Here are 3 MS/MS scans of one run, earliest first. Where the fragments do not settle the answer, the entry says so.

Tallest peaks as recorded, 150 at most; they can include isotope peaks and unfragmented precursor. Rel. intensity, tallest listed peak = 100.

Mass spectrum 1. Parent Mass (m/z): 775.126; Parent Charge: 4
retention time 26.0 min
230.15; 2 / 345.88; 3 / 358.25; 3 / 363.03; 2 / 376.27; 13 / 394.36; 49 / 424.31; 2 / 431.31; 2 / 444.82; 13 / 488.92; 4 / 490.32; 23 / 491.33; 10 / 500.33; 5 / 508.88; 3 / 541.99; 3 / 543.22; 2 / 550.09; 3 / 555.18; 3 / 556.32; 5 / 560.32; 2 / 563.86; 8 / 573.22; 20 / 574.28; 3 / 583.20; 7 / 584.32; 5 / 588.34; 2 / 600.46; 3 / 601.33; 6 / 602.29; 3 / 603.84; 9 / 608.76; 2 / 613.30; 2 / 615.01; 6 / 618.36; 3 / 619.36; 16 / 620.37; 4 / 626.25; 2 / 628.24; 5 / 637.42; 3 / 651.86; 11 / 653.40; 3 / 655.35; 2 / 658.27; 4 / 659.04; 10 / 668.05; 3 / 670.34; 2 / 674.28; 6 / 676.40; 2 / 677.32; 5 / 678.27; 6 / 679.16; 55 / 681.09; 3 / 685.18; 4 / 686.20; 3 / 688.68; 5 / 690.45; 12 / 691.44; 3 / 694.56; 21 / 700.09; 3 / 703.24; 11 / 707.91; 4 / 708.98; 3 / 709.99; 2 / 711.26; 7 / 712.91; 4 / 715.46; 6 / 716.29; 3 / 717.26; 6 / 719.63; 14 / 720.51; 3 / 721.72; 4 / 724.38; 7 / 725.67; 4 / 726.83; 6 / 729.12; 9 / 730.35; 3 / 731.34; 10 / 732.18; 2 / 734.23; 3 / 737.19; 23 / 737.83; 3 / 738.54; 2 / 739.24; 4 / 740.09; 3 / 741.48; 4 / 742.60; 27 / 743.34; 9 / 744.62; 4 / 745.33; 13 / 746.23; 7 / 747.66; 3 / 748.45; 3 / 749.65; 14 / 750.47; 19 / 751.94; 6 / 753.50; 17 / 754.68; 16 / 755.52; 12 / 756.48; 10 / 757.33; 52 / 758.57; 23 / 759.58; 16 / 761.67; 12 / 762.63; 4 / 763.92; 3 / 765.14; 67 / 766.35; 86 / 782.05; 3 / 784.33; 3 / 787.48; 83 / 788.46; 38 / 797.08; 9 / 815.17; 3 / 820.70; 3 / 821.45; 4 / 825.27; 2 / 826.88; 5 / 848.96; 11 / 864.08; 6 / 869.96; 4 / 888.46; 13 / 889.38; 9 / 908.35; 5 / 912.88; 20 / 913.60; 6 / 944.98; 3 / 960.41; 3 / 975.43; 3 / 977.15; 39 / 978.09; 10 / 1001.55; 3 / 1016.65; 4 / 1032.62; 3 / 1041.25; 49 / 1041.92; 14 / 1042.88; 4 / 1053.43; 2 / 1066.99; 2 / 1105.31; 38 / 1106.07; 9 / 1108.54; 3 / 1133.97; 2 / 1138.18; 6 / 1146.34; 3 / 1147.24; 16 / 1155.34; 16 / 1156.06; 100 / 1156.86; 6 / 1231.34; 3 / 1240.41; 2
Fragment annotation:
y1+ +K[TMT6plex] 376.27
y2+ +N 490.32
y3+ +E 619.36
y4+ +A 690.45
y5+ +P 787.48
y5++ 394.36
y6+ +T 888.46
y6++ 444.82
y7+ +Q 1016.65
y11++ 766.35
b12++ 848.96
b13++ +Q 912.88
b14++ +Q 977.15
b15++ +Q[Deamidated] 1041.25
b17++ +QT 1156.06
b17-H2O++ 1147.24
b7+ or b16++ 1105.31
y2+ isotope 491.33
y3+ isotope 620.37
y4+ isotope 691.44
y5+ isotope 788.46
y6+ isotope 889.38
Possible peptides:
1) [TMT6plex]-M[Oxidation]QVDQEEPHVEEQQQ[Deamidated]QTPAENK[TMT6plex] (55%)
2) [TMT6plex]-M[Oxidation]QVDQEEPHVEEQQ[Deamidated]QQTPAENK[TMT6plex] (20%)
3) [TMT6plex]-M[Oxidation]QVDQEEPHVEEQQQQ[Deamidated]TPAENK[TMT6plex] (10%)
Positional isomers that this scan does not fully resolve.
Observed mass: 3096.475 Da

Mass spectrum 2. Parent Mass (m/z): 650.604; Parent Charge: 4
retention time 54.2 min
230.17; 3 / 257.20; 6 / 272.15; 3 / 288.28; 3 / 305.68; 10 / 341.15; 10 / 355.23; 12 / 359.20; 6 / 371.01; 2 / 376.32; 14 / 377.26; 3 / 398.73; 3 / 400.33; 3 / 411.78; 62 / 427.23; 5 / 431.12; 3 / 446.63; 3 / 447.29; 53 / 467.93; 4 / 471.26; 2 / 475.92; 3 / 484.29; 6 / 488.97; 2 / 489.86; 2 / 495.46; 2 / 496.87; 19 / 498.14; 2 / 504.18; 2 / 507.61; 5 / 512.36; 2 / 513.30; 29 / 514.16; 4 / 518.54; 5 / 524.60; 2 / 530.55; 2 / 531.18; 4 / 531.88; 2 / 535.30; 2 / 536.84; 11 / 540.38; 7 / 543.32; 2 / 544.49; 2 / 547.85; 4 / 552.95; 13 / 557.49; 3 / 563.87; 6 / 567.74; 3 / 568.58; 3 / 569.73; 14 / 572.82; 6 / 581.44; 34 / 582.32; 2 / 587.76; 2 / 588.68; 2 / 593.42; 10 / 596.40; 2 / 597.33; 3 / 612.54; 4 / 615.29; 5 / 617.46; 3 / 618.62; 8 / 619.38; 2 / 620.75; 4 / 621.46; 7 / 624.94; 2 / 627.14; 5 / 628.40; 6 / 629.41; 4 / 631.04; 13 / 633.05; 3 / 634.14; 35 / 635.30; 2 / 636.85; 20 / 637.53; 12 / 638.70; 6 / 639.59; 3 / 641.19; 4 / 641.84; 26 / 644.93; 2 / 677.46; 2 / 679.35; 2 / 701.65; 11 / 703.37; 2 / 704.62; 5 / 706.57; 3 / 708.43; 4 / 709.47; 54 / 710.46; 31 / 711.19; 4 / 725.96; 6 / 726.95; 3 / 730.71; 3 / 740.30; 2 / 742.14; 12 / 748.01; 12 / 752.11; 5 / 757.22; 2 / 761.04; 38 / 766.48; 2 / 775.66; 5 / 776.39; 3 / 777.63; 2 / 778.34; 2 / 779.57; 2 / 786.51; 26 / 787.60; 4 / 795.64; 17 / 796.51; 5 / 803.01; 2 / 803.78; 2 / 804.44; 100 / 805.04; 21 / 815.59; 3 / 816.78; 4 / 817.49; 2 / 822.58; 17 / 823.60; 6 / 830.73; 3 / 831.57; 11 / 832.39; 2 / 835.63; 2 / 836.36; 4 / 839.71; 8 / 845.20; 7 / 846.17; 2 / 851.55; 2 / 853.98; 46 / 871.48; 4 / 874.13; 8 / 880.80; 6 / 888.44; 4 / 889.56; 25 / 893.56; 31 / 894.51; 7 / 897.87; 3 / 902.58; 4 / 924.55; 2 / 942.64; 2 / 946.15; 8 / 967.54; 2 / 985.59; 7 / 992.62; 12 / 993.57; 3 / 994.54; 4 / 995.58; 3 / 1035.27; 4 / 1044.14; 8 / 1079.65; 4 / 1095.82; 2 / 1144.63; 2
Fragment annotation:
y1+ +K[TMT6plex] 376.32
y8++ 552.95
y9++ +G 581.44
y12++ +TEE 761.04
y13++ +S 804.44
y13+++ 536.84
y14++ +V 853.98
y14+++ 569.73
y15++ +A 889.56
y16+++ +L 631.04
y20+++ 748.01
b4++ 305.68
b5+ +V 709.47
b5++ 355.23
b6+ +L 822.58
b6++ 411.78
b7+ +A 893.56
b7++ 447.29
b8+ +V 992.62
b8++ 496.87
b9+ +S 1079.65
b15++ 874.13
y10-H2O++ 636.85
y13-H2O++ 795.64
b3+ or y2+ 513.30
y18++ or b19++ 1044.14
y1+ isotope 377.26
b6+ isotope 823.60
b7+ isotope 894.51
b8+ isotope 993.57
Possible peptides:
1) [TMT6plex]-EPGPVLAVSTEEGHNGPSVHK[TMT6plex] (99%)
Formula: C108[13C]8H185N29[15N]2O36
Calculated monoisotopic mass: 2598.3808 Da
Observed mass: 2598.387 Da

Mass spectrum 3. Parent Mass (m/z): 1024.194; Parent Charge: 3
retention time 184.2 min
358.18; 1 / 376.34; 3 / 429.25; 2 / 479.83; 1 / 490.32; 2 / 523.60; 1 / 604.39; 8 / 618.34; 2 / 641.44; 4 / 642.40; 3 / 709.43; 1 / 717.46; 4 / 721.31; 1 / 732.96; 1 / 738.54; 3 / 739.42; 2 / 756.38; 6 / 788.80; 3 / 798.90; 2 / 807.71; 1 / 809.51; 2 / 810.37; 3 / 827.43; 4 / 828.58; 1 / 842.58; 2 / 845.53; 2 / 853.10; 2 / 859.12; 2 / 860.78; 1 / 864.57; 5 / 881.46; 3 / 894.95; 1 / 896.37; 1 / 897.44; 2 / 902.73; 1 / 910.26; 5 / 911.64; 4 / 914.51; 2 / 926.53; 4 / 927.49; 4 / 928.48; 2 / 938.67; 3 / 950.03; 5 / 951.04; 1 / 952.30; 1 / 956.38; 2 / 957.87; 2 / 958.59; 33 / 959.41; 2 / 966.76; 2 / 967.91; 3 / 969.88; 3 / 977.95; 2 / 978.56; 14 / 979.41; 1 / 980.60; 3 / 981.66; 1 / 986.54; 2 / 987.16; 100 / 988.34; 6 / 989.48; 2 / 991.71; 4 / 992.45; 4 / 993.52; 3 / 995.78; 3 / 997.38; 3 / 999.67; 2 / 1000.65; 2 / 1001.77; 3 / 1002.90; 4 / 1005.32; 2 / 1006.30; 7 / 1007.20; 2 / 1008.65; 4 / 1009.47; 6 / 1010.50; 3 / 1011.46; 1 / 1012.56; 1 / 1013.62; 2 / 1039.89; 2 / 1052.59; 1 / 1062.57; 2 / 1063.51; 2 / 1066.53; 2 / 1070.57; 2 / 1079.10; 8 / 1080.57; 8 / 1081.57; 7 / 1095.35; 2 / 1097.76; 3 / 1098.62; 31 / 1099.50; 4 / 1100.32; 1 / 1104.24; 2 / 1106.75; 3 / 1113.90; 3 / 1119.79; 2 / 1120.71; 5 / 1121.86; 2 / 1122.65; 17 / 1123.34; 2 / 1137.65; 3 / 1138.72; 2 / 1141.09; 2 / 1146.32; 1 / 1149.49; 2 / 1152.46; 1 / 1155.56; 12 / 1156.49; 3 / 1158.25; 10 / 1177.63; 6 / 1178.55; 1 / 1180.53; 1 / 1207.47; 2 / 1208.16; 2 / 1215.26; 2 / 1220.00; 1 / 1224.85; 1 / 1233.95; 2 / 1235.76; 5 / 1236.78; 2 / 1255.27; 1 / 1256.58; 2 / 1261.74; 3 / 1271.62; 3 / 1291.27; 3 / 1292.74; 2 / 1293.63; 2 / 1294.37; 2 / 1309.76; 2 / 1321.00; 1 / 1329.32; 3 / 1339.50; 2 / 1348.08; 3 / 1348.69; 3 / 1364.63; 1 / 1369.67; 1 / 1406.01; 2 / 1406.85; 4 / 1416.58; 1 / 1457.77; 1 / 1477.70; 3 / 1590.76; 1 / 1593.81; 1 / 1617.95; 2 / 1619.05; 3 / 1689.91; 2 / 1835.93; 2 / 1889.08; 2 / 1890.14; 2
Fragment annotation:
y1+ +K[TMT6plex] 376.34
y2+ +N 490.32
y3+ +N 604.39
y4+ +L 717.46
y5+ +F 864.57
y6+ +N 978.56
y7+ +Q 1106.75
y8+ +E 1235.76
y13++ 881.46
y15++ +PG 958.59
y16++ +G 987.16
y18++ +LA 1079.10
y19++ +S 1122.65
y20++ +A 1158.25
y23++ +DQV 1329.32
b7+ 756.38
b8+ +A 827.43
b9+ +S 914.51
b11+ +LA 1098.62
b12+ +G 1155.56
b14+ +PG 1309.76
b19+ 1835.93
b23++ 1177.63
b25++ +LN 1291.27
b8-NH3+ 810.37
b10-H2O+ 1009.47
b11-H2O+ 1080.57
b12-H2O+ 1137.65
b8+ isotope 828.58
y6+ isotope 979.41
b11+ isotope 1099.50
b12-H2O+ isotope 1138.72
b12+ isotope 1156.49
y8+ isotope 1236.78
Possible peptides:
1) NADIDQVASLAGPGGQVEIEQNFLNNK[TMT6plex] (99%)
Formula: C129[13C]4H213N36[15N]O46
Calculated monoisotopic mass: 3069.5570 Da
Observed mass: 3069.560 Da

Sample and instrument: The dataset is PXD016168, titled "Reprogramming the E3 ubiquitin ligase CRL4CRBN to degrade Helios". The sample was sourced from Homo sapiens. Sample conditions: run type: fraction series; strain: Jurkat; material: cells; health: T-cell acute lymphoblastic leukemia cell line; time: 4 hours; tmt channels: vehicle (DMSO) x3, ALV1 1 µM, ALV2 1 µM; fraction: 9. Cleavage enzyme: trypsin. Which instrument and fragmentation? Orbitrap Fusion Lumos and CID. Fragment m/z values are accurate only to about 0.5.